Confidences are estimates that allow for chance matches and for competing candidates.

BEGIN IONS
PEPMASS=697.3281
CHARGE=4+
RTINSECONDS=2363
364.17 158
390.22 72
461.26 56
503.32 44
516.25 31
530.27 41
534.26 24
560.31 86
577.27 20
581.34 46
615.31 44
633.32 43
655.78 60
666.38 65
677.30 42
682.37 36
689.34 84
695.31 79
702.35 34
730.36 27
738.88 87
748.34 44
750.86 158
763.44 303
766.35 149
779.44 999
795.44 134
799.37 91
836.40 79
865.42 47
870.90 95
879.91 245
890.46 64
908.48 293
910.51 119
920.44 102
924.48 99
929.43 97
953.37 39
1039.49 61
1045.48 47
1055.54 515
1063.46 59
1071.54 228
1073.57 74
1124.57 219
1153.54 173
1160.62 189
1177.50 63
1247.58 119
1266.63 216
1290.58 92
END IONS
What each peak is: 503.32 (y4) | 666.38 (y5) | 795.44 (y6) | 924.48 (y7) | 1063.46 (y8) | 1177.50 (y9) | 1290.58 (y10) | 702.35 (y11²⁺) | 750.86 (y12²⁺) | 836.40 (y14²⁺) | 879.91 (y15²⁺) | 929.43 (y16²⁺) | 695.31 (b6) | 766.35 (b7) | 799.37 (y13-NH3²⁺) | 870.90 (y15-H2O²⁺) | 920.44 (y16-H2O²⁺) | 530.27 (b5-H2O) | 677.30 (b6-H2O) | 748.34 (b7-H2O)
Possible peptides:
1. FLEASM[Oxidation]AYVSGNPILNDEEYDKLK, carrying an aluminium ion in place of three protons (+23.958 Da) at an undetermined site: high

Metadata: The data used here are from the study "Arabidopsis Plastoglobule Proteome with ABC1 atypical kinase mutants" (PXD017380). Organism of origin: Arabidopsis thaliana. Recorded for this sample: strain: Col-0; time: 2.5 weeks growth; medium: soil, 16 hour photoperiod. The protein sample was treated with trypsin for digestion. Analysis was carried out on Q Exactive.